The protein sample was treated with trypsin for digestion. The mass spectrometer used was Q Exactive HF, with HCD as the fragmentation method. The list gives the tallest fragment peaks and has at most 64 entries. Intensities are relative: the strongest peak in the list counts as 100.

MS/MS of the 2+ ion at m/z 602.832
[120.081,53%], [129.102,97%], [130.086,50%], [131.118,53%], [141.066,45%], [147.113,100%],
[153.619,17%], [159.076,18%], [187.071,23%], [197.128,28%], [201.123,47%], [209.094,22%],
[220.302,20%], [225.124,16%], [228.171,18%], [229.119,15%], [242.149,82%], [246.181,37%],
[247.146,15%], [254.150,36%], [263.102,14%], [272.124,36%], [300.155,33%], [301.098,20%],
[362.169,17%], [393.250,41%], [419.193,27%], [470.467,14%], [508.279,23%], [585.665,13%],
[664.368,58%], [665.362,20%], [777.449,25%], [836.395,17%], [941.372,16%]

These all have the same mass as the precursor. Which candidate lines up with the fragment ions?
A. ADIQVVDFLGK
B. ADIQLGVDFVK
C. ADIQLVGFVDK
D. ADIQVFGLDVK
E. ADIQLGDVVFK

ADIQLGVDFVK, labeled B. Matches (b and y ions) = 4 for A, 8 for B, 6 for C, 5 for D and 6 for E.

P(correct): 0.99
Marked peaks: 147.113 is y1, 246.181 is y2, 393.250 is y3, 508.279 is y4, 664.368 is y6, 777.449 is y7, 187.071 is b2, 300.155 is b3, 129.102 is y1-H2O, 130.086 is y1-NH3, 228.171 is y2-H2O, 159.076 is a2, 272.124 is int GVD, 362.169 is int VDF, 419.193 is int GVDF, 120.081 is immonium F